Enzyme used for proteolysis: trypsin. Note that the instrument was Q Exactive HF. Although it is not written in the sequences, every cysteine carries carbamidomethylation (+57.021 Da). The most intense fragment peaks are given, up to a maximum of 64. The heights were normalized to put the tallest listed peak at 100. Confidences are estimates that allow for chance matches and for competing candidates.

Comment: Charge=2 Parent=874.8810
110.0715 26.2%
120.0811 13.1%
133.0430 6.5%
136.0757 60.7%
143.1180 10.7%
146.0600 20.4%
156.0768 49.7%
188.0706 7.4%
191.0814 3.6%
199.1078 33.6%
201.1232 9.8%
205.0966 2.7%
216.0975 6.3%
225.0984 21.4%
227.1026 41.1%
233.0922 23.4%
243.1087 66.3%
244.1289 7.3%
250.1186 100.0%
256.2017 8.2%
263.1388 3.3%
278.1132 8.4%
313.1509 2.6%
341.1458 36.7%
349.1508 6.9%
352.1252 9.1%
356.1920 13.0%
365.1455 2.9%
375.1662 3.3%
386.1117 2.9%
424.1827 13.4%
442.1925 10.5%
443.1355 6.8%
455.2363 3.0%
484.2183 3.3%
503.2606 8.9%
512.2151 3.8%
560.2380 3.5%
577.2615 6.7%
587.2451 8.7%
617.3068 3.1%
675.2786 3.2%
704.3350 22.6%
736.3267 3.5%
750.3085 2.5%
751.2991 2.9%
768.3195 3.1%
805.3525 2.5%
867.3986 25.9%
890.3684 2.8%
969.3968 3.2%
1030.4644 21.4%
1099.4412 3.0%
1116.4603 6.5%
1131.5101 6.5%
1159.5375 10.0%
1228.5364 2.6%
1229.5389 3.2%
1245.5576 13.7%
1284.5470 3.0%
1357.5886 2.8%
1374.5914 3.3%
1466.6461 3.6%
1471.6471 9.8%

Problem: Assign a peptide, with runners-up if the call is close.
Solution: {"NYPENTYYSNFISH": 0.99}

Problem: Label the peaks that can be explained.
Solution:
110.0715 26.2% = H immonium
120.0811 13.1% = F immonium
133.0430 6.5% = ?
136.0757 60.7% = Y immonium
143.1180 10.7% = ?
146.0600 20.4% = ?
156.0768 49.7% = y1
188.0706 7.4% = ?
191.0814 3.6% = ?
199.1078 33.6% = PE-CO internal
201.1232 9.8% = IS internal
205.0966 2.7% = ?
216.0975 6.3% = NT internal
225.0984 21.4% = y2-H2O
227.1026 41.1% = PE internal
233.0922 23.4% = ?
243.1087 66.3% = y2
244.1289 7.3% = ?
250.1186 100.0% = a2
256.2017 8.2% = ?
263.1388 3.3% = ?
278.1132 8.4% = b2
313.1509 2.6% = ?
341.1458 36.7% = PEN internal
349.1508 6.9% = SNF internal
352.1252 9.1% = ?
356.1920 13.0% = y3
365.1455 2.9% = YSN internal
375.1662 3.3% = b3
386.1117 2.9% = ?
424.1827 13.4% = ?
442.1925 10.5% = PENT internal
443.1355 6.8% = ?
455.2363 3.0% = ?
484.2183 3.3% = ?
503.2606 8.9% = y4
512.2151 3.8% = YSNF internal
560.2380 3.5% = ?
577.2615 6.7% = ?
587.2451 8.7% = ?
617.3068 3.1% = y5
675.2786 3.2% = ?
704.3350 22.6% = y6
736.3267 3.5% = y12 2+
750.3085 2.5% = ?
751.2991 2.9% = ?
768.3195 3.1% = PENTYY internal
805.3525 2.5% = ?
867.3986 25.9% = y7
890.3684 2.8% = ?
969.3968 3.2% = ?
1030.4644 21.4% = y8
1099.4412 3.0% = ?
1116.4603 6.5% = ?
1131.5101 6.5% = y9
1159.5375 10.0% = ?
1228.5364 2.6% = y10-NH3
1229.5389 3.2% = y10-NH3 M+1
1245.5576 13.7% = y10
1284.5470 3.0% = ?
1357.5886 2.8% = ?
1374.5914 3.3% = y11
1466.6461 3.6% = ?
1471.6471 9.8% = y12

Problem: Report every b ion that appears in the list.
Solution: b2 and b3.

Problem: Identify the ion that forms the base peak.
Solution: The peak at m/z 250.1186 is a2: the first 2 residues (NY), charge 1+, minus CO.

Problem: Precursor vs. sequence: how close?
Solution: The theoretical value, m/z 874.8812, yields a relative error of -0.2 ppm.

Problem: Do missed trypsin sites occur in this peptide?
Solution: None present.